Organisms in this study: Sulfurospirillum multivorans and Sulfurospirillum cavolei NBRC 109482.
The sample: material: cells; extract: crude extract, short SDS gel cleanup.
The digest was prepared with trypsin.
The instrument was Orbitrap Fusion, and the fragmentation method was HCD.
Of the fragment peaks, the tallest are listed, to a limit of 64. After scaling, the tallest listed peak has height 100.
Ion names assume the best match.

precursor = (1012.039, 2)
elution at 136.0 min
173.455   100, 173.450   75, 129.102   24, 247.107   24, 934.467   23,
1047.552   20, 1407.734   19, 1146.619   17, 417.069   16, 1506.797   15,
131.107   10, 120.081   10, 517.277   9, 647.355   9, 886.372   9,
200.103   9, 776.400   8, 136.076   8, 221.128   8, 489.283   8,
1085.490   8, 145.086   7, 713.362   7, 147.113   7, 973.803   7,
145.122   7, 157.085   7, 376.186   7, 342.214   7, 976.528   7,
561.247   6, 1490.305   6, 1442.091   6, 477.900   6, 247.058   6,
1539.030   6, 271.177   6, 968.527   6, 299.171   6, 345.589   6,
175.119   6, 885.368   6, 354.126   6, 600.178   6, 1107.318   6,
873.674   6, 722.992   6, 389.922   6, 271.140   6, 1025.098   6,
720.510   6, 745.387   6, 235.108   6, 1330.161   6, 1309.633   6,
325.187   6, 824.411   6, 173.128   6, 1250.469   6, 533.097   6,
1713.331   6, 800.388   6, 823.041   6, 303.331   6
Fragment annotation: {"120.081": "imm F", "129.102": "y1-H2O", "147.113": "y1", "200.103": "b3", "271.177": "a4", "299.171": "b4", "489.283": "a6", "517.277": "b6", "647.355": "y6", "713.362": "b8-NH3", "745.387": "y14-NH3^2", "776.400": "y7", "934.467": "y9", "976.528": "b10", "1047.552": "y10", "1146.619": "y11", "1407.734": "y13", "1506.797": "y14"}
Candidate: AGAVAFVNFVLSAEGQAIMK
Reliability: high
Alternatives: none close
Mods: none; Theoretical neutral mass: 2022.0608 Da; Share of listed intensity explained: 30%; Cleavages seen: 10 of 19; From protein: Extracellular solute-binding protein, family 1 (SMUL_2868, A0AA86ANI4); Residues: 275-294; Organism: Sulfurospirillum multivorans; Precursor neutral mass: 2022.063 Da; Residues whose order the peaks leave open: A1-A3, A5-F6, N8-F9, S12-A13, G15-M19